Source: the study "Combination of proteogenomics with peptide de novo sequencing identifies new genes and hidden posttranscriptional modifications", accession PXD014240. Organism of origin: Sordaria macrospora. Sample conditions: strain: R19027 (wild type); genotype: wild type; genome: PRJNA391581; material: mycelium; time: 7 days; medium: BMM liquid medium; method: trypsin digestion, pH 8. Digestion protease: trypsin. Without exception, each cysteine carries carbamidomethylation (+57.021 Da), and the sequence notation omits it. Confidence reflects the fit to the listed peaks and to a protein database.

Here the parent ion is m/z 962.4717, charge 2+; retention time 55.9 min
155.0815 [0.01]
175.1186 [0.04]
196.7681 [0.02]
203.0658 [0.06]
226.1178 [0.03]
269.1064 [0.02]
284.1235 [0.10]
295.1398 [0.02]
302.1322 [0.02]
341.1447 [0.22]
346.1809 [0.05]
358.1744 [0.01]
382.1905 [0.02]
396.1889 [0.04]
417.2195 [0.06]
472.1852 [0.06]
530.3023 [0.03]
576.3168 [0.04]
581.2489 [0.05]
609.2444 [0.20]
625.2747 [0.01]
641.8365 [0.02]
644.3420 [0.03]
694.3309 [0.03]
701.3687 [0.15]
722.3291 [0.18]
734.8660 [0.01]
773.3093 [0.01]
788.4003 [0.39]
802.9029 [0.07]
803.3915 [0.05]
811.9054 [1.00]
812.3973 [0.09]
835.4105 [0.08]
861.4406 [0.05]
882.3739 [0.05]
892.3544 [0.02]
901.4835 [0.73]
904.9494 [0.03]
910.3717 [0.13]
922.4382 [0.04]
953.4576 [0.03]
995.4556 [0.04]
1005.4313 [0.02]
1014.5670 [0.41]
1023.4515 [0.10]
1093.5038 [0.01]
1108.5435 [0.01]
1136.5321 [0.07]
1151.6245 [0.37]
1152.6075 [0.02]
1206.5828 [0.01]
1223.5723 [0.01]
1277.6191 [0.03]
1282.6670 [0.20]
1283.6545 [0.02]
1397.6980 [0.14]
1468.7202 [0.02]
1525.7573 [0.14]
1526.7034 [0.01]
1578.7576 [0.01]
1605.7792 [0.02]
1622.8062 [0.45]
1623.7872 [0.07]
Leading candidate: DSVPGADMHILSGNLAGNR
ID confidence: near certain
Chemical formula: C79H130N26O28S | Precursor mass error: +1.0 ppm | Matched intensity: 88% | Taxon: Sordaria macrospora | Observed mass: 1922.929 Da | Order not fixed by the main ion series: G17-N18
Marked peaks: 811.9054 -> y16^2, 901.4835 -> y9, 1622.8062 -> y16, 1014.5670 -> y10, 788.4003 -> y8, 1151.6245 -> y11, 341.1447 -> internal PGAD, 609.2444 -> internal PGADMH, 1282.6670 -> y12, 701.3687 -> y7, 1397.6980 -> y13, 1525.7573 -> y15, 910.3717 -> b9, 284.1235 -> b3-H2O, 1023.4515 -> b10, 1136.5321 -> b11, 802.9029 -> y16-H2O^2, 472.1852 -> internal PGADM, 203.0658 -> b2, 417.2195 -> y4, 861.4406 -> y17^2, 346.1809 -> y3, 803.3915 -> y16-NH3^2, 882.3739 -> a9, 995.4556 -> a10, 175.1186 -> y1, 576.3168 -> y11^2, 953.4576 -> prec-H2O^2, 904.9494 -> y18^2, 226.1178 -> internal PGA, 530.3023 -> y5, 644.3420 -> y6, 892.3544 -> b9-H2O, 302.1322 -> b3, 1468.7202 -> y14, 269.1064 -> internal MH, 382.1905 -> internal MHI, 641.8365 -> y12^2, 1605.7792 -> y16-NH3, 1578.7576 -> b16, 1108.5435 -> a11, 155.0815 -> internal PG, 734.8660 -> y14^2, 773.3093 -> b8, 1223.5723 -> b12